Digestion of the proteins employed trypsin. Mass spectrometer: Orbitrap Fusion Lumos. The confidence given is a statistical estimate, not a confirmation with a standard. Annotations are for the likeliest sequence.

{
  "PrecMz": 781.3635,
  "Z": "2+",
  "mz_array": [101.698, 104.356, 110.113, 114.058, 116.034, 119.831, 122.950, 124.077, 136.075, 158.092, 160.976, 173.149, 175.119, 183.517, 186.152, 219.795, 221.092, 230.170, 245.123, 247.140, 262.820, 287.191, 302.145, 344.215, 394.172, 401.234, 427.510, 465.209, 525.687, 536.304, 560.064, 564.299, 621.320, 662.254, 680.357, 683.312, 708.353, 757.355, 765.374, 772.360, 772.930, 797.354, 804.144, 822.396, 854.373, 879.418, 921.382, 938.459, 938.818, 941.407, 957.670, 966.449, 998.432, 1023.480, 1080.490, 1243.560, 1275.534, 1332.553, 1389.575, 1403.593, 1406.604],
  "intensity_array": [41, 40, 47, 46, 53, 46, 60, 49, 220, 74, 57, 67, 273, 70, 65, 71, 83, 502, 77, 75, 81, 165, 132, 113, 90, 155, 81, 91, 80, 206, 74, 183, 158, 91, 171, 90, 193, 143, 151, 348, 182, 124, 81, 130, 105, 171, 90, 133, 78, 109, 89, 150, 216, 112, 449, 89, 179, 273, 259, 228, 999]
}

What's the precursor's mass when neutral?
The neutral mass is 1560.712 Da, from (m/z − 1.00728) × 2.

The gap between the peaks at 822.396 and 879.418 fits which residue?
The peaks are 57.022 apart, matching glycine (G) with residue mass 57.021.

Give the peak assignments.
175.119 y(1) | 683.312 y(7) | 797.354 y(9) | 854.373 y(10) | 941.407 y(11) | 998.432 y(12) | 1275.534 y(15) | 287.191 b(1) | 344.215 b(2) | 401.234 b(3) | 564.299 b(4) | 621.320 b(5) | 708.353 b(6) | 765.374 b(7) | 822.396 b(8) | 879.418 b(9) | 966.449 b(10) | 1023.480 b(11) | 1080.490 b(12) | 1243.560 b(13) | 158.092 y(1)-NH3 | 245.123 y(2)-NH3 | 302.145 y(3)-NH3 | 465.209 y(4)-NH3 | 536.304 a(4) | 680.357 a(6) | 938.459 a(10) | 772.360 precursor-H2O^2+ | 221.092 internal GY | 136.075 Imm-Y | 230.170 cleaved tag

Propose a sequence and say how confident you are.
[+229.1629]-GGGYGSGGGSGGYGSR - almost certain, 99%